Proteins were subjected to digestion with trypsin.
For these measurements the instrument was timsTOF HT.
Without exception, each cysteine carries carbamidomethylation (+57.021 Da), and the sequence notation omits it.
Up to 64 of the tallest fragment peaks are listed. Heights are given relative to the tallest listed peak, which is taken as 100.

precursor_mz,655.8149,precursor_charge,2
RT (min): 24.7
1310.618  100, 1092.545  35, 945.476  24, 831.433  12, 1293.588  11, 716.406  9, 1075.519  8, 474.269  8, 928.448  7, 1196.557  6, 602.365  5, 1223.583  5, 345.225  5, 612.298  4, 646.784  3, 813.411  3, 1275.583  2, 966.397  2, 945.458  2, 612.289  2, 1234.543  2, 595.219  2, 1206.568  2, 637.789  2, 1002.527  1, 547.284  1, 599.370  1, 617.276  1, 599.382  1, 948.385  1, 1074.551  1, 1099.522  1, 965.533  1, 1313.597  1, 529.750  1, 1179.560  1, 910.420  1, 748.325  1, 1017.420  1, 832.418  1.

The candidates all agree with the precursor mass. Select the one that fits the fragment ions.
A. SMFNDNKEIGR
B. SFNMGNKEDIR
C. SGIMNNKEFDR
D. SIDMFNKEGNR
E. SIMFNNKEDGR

Option A. b and y ions that find a matching peak: 11 for A, 3 for B, 3 for C, 2 for D and 2 for E.

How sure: 0.99
Peak labels:
ion	m/z
y3+	345.225
y4+	474.269
y5+	602.365
y6+	716.406
y7+	831.433
y8+	945.476
y9+	1092.545
y10+	1223.583
y10++	612.298
b5+	595.219
b8+	966.397
y8-NH3+	928.448
y9-NH3+	1075.519
y10-NH3+	1206.568
b8-H2O+	948.385
prec+	1310.618